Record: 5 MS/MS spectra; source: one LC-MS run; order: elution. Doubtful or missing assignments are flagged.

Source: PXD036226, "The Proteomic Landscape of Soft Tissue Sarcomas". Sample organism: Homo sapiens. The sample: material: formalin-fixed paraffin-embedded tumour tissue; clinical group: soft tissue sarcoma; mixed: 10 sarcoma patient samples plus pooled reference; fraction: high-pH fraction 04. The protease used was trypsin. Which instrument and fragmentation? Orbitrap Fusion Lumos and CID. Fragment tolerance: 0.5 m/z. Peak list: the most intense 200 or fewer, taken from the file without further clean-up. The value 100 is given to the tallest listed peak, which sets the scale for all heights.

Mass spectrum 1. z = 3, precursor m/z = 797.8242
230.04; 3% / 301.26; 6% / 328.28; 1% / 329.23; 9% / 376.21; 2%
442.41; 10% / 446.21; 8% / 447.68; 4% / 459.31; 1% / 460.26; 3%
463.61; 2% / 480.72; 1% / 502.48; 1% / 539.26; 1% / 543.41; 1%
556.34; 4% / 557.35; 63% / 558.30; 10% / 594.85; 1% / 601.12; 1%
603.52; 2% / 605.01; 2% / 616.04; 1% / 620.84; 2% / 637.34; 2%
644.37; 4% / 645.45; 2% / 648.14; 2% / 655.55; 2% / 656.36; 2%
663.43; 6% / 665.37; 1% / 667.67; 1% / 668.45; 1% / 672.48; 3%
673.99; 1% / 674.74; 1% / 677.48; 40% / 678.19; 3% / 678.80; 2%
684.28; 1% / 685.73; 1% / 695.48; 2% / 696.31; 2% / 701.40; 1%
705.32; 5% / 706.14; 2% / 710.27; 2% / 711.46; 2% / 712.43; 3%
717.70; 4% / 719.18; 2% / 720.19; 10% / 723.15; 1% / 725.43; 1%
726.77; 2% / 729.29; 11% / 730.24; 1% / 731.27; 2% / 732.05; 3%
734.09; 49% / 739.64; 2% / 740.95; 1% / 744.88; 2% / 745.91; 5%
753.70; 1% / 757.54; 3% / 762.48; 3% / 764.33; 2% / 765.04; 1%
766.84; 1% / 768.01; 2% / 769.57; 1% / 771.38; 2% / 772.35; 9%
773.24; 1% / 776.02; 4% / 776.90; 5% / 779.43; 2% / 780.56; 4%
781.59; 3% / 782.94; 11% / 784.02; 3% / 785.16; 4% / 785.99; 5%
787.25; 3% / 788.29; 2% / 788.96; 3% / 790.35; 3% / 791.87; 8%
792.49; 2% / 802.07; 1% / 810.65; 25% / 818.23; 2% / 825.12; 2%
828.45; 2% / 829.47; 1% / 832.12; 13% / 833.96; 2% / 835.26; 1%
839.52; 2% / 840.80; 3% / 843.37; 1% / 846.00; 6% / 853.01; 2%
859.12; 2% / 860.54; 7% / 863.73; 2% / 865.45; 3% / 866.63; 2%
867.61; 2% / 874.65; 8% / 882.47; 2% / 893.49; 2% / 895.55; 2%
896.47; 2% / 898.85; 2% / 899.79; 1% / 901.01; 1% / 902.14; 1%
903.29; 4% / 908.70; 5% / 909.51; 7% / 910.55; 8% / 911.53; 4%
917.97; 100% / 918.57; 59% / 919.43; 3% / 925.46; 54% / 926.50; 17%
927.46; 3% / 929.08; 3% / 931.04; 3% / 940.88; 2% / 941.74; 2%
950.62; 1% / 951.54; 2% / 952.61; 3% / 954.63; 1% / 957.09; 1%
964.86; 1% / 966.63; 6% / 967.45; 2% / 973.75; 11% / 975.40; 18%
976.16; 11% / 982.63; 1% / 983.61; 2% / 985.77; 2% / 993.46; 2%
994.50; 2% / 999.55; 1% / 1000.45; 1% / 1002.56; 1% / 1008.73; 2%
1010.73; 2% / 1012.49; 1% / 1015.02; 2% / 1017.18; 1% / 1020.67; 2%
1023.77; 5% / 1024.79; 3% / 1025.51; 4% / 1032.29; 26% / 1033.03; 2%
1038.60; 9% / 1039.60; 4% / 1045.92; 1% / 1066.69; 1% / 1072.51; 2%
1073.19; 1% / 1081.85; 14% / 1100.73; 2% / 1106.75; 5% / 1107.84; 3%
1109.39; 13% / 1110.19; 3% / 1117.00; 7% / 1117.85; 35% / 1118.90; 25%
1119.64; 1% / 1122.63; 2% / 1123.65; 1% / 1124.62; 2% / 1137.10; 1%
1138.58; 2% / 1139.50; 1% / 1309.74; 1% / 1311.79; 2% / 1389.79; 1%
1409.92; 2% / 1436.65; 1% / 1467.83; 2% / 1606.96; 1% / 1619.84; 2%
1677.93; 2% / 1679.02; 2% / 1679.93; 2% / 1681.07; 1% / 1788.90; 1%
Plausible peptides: no reliable match

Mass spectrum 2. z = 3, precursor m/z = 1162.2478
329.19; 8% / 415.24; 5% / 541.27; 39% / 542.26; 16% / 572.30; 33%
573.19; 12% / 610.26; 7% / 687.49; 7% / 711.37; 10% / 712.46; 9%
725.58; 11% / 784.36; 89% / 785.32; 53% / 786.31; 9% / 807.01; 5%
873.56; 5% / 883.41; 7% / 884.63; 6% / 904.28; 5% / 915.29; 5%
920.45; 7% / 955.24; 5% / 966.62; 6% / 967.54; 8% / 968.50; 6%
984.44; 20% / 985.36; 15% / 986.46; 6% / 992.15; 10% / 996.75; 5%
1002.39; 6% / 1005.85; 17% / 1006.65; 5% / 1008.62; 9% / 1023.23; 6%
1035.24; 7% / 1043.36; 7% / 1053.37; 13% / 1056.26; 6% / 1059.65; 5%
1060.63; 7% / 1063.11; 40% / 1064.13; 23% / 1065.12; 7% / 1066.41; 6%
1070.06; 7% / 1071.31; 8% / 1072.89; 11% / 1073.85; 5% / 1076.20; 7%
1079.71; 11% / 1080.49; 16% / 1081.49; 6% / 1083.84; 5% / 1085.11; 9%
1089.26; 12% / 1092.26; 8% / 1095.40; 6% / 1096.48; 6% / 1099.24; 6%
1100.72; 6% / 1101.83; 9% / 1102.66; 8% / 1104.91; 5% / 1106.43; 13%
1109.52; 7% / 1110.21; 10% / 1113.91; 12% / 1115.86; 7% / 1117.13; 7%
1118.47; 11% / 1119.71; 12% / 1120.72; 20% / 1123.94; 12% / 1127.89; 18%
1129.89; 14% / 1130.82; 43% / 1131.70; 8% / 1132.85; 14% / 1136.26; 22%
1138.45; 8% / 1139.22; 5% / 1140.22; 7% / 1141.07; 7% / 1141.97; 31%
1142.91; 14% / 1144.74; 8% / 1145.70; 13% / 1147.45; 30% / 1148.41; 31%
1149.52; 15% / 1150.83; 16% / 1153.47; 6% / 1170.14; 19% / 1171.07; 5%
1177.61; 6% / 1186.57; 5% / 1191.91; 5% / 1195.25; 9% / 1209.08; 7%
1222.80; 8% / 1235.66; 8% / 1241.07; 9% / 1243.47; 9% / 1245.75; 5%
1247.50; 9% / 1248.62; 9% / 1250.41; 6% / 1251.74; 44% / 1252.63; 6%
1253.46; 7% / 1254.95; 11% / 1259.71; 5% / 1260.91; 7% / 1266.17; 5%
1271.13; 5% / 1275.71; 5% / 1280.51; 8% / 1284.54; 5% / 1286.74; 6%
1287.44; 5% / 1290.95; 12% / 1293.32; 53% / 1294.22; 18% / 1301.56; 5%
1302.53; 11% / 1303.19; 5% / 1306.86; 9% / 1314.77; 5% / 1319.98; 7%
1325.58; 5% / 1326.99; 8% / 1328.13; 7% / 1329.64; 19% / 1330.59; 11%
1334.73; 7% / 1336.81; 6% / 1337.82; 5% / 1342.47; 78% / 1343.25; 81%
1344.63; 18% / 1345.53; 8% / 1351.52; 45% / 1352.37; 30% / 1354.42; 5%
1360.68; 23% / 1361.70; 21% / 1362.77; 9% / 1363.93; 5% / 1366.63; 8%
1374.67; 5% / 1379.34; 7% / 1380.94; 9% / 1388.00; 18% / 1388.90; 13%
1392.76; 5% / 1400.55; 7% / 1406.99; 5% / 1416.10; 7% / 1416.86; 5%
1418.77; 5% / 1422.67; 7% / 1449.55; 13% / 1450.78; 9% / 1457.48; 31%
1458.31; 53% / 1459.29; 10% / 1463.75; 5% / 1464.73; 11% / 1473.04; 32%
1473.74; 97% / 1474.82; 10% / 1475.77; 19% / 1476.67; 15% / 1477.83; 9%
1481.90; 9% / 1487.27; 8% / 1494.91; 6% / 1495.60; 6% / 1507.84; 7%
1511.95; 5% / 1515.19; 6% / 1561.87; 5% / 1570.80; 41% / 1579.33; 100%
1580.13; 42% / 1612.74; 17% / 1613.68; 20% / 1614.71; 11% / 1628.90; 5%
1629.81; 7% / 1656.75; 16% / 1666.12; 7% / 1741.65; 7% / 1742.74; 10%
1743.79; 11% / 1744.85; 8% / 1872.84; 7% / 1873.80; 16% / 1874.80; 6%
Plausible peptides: {"(tmt)-VPDGLPSALEQLYMEHN(deam)NVYTVPDSYFR": 0.35, "(tmt)-VPDGLPSALEQ(deam)LYMEHNNVYTVPDSYFR": 0.10, "none of these": 0.55}
The peaks do not settle the modification site.
Fragment matches (top candidate): 329.19 -> b1+; 541.27 -> b3+; 542.26 -> b3+ iso1; 572.30 -> y4+; 573.19 -> y4+ iso1; 711.37 -> b5+; 784.36 -> y6+; 785.32 -> y6+ iso1; 883.41 -> y7+; 966.62 -> b8+; 984.44 -> y8+; 985.36 -> y8+ iso1; 1005.85 -> b16++; 1063.11 -> b17++; 1079.71 -> b9+; 1147.45 -> y9+; 1336.81 -> b11+; 1337.82 -> b11+ iso1; 1351.52 -> b22++; 1360.68 -> y11+; 1361.70 -> y11+ iso1; 1457.48 -> b24++; 1473.04 -> y25++; 1475.77 -> y12+; 1476.67 -> y12+ iso1; 1612.74 -> y13+; 1613.68 -> y13+ iso1; 1872.84 -> y15+

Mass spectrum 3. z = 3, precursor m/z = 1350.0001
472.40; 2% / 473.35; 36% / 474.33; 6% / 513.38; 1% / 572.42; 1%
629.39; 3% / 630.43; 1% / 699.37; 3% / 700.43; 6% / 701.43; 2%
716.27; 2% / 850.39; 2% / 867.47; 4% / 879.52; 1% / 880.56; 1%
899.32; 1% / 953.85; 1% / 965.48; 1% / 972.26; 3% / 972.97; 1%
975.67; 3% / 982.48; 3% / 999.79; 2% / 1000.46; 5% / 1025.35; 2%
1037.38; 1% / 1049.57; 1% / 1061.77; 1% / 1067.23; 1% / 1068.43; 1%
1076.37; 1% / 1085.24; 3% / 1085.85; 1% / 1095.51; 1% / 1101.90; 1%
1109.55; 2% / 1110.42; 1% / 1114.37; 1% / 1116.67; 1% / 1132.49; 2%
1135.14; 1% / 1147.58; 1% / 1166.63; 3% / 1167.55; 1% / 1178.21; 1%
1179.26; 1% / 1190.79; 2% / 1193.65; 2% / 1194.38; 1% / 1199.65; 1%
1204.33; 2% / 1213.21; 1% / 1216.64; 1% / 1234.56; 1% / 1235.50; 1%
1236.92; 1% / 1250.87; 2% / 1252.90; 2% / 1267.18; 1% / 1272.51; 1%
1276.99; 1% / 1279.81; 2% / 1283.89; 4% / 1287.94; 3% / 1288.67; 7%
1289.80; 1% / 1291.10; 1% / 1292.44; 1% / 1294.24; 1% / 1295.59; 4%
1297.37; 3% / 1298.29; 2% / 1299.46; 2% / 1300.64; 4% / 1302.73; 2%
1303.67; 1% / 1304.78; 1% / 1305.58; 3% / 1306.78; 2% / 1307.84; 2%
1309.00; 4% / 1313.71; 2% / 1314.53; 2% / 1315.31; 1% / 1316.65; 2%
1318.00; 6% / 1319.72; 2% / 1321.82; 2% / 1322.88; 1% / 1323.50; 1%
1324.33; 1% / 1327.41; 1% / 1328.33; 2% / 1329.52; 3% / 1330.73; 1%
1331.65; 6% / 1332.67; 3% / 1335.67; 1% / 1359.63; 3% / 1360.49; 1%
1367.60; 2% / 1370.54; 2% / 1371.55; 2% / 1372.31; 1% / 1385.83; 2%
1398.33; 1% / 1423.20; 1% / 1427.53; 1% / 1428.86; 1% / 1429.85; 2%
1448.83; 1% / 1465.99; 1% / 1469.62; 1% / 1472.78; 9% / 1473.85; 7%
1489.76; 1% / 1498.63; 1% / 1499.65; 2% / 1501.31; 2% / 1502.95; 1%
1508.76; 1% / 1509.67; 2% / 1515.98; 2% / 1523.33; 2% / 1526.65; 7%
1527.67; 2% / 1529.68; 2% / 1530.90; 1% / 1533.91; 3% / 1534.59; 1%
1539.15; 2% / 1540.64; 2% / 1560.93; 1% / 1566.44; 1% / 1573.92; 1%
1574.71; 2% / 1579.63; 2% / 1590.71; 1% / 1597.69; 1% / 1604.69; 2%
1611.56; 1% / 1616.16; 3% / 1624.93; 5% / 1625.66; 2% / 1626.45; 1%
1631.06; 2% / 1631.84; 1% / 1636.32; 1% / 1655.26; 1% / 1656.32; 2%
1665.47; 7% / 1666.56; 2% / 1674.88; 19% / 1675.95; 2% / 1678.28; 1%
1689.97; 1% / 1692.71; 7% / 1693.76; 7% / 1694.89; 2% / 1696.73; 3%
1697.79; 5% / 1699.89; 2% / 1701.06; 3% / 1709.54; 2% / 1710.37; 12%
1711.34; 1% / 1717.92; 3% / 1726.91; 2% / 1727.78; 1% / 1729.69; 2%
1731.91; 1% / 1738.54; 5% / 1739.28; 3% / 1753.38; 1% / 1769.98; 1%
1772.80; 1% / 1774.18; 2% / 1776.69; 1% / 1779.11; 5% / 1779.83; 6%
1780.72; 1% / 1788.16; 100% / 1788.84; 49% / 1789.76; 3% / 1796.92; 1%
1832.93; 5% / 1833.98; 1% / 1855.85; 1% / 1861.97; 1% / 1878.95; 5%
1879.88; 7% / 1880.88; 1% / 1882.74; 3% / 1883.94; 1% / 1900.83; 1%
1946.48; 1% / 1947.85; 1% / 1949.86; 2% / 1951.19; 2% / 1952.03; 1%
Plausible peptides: {"(tmt)-QASSIYDDSYLGYSVAVGEFSGDDTEDFVAGVPK(tmt) with an M+1 precursor": 0.90}
Mods: a TMT 6/10/11-plex tag on the N-terminus and a TMT 6/10/11-plex tag on K34
Matched intensity: 35%
Backbone bonds with an ion: 11 of 33
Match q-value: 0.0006
Taxon: Homo sapiens
Order not fixed by the main ion series: Q1-D8, S9-Y10, G12-Y13, V17-F28, G31-V32, P33-K34
Fragment matches: 473.35 -> y2+; 474.33 -> y2+ iso1; 629.39 -> y4+; 630.43 -> y4+ iso1; 699.37 -> b5-NH3+; 700.43 -> y5+; 701.43 -> y5+ iso1; 1085.24 -> y19++; 1109.55 -> b8+; 1110.42 -> b8+ iso1; 1359.63 -> b10+; 1360.49 -> b10+ iso1; 1472.78 -> b11+; 1473.85 -> b11+ iso1; 1624.93 -> b28++; 1692.71 -> b13+; 1693.76 -> b13+ iso1; 1779.83 -> b14+; 1780.72 -> b14+ iso1; 1788.16 -> b32++; 1878.95 -> b15+; 1949.86 -> b16+

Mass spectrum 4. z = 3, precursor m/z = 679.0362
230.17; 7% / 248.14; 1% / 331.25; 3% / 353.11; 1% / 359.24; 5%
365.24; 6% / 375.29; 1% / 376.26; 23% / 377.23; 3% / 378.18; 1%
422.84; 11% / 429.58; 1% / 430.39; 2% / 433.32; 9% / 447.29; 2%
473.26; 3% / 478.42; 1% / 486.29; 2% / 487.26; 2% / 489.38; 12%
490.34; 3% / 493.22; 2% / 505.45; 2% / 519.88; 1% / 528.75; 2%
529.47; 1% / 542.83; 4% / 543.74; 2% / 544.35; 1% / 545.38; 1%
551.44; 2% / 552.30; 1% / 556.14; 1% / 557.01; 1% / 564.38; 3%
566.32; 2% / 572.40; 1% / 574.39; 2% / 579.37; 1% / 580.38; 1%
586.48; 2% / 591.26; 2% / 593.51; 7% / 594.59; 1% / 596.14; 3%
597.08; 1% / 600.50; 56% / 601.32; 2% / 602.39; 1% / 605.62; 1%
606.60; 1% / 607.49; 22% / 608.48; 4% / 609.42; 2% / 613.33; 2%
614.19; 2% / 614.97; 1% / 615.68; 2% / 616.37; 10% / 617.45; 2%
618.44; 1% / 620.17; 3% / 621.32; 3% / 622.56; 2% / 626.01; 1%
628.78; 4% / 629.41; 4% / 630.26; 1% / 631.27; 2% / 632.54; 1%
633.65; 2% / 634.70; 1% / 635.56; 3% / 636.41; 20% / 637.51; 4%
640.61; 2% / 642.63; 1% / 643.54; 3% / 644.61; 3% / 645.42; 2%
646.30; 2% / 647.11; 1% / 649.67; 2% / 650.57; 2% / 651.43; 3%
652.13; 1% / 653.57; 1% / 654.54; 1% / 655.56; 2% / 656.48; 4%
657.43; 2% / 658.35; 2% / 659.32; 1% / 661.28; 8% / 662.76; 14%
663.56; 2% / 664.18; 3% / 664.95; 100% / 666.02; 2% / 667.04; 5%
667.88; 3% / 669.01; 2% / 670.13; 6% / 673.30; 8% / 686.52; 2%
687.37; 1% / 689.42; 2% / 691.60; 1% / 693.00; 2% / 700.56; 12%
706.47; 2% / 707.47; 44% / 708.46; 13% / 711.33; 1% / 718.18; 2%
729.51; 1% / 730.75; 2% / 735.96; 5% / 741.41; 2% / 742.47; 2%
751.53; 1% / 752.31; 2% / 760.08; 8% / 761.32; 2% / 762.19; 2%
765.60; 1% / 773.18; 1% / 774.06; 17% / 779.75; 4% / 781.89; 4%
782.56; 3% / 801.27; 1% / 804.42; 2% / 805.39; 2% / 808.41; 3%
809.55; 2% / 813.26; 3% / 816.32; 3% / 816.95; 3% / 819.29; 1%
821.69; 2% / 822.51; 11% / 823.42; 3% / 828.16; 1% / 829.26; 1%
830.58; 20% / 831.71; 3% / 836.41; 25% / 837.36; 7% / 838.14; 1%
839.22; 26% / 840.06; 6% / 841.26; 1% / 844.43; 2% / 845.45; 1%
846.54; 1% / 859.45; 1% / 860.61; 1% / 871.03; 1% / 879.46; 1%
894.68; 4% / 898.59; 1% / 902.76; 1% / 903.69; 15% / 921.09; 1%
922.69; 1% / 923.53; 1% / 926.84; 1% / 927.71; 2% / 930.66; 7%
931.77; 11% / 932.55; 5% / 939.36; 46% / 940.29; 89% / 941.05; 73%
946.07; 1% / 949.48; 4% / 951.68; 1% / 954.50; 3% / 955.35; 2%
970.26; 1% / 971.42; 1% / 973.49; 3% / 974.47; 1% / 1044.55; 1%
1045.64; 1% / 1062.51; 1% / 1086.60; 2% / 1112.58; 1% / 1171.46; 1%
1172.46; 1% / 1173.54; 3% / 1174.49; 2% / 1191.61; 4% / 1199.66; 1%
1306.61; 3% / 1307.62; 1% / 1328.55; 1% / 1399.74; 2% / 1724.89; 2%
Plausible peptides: no confident match

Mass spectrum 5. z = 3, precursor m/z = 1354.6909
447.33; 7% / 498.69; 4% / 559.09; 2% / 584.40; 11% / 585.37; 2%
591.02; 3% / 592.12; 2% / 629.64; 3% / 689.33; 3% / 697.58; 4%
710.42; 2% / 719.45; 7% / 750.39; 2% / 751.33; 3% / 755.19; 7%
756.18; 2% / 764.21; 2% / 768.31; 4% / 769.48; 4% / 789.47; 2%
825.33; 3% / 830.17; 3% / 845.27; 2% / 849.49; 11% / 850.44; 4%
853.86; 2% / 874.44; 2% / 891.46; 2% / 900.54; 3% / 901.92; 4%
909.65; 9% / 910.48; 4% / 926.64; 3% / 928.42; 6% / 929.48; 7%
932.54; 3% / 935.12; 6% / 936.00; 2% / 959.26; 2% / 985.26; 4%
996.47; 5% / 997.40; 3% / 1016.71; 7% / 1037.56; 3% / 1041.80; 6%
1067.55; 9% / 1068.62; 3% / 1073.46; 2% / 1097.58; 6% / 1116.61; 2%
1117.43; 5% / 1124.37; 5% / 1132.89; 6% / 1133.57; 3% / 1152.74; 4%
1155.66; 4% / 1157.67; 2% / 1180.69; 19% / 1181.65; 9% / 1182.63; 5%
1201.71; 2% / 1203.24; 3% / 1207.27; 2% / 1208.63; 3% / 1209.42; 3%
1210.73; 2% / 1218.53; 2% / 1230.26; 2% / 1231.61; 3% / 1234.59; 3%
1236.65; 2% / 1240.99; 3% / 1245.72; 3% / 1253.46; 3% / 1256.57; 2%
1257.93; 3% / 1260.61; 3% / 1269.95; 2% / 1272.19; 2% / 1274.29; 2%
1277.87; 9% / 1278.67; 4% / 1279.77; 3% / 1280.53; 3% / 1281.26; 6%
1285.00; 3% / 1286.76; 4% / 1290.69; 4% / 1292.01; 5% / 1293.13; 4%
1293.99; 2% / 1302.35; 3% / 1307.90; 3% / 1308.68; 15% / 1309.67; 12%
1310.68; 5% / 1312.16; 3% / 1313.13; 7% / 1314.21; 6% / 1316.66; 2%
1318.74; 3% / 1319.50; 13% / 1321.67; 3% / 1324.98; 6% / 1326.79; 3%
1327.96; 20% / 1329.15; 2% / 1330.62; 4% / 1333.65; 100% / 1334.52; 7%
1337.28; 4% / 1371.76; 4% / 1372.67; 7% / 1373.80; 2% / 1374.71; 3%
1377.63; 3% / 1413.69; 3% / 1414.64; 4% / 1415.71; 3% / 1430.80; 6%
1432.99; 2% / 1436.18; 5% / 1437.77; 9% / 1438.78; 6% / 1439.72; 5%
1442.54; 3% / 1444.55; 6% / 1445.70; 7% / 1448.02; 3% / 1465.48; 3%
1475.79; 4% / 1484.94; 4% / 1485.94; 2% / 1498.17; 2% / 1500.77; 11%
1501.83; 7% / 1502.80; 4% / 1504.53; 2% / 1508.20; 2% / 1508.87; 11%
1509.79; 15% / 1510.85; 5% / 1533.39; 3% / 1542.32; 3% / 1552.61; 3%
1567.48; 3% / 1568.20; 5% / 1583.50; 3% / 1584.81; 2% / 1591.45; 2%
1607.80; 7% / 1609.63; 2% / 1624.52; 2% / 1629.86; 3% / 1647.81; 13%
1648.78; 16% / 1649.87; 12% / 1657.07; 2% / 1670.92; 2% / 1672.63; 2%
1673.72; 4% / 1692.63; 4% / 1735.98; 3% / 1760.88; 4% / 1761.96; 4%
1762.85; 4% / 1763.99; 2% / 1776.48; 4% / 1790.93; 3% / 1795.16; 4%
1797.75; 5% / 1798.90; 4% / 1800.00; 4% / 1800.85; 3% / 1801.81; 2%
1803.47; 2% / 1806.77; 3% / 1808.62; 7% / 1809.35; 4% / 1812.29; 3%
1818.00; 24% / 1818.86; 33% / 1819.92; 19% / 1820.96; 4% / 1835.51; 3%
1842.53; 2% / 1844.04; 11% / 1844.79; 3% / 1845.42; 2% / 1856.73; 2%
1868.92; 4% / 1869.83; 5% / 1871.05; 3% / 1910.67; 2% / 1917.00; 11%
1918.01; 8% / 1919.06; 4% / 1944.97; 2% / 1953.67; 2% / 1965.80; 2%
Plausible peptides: {"(tmt)-FQSSAVM(ox)ALQEAC(cam)EAYLVGLFEDTN(deam)LC(cam)AIHAK(tmt)": 0.40, "(tmt)-FQSSAVM(ox)ALQEAC(cam)EAYLVGLFEDTNLC(cam)AIHAK(tmt) with an M+1 precursor": 0.30, "none of these": 0.30}
Either deamidation, or the instrument picked a heavier isotope.
Fragment matches (top candidate): 447.33 -> y2+; 584.40 -> y3+; 585.37 -> y3+ iso1; 750.39 -> b5+; 849.49 -> b6+; 850.44 -> b6+ iso1; 996.47 -> b7+; 997.40 -> b7+ iso1; 1067.55 -> b8+; 1068.62 -> b8+ iso1; 1180.69 -> b9+; 1181.65 -> b9+ iso1; 1277.87 -> y20++; 1308.68 -> b10+; 1309.67 -> b10+ iso1; 1372.67 -> y10+; 1373.80 -> y10+ iso1; 1437.77 -> b11+; 1438.78 -> b11+ iso1; 1508.87 -> b12+; 1647.81 -> b27++ or y27-H2O++; 1648.78 -> y12+; 1649.87 -> y12+ iso1; 1818.86 -> y14+; 1819.92 -> y14+ iso1; 1844.04 -> b31++; 1868.92 -> b15+; 1869.83 -> b15+ iso1; 1918.01 -> y15+; 1919.06 -> y15+ iso1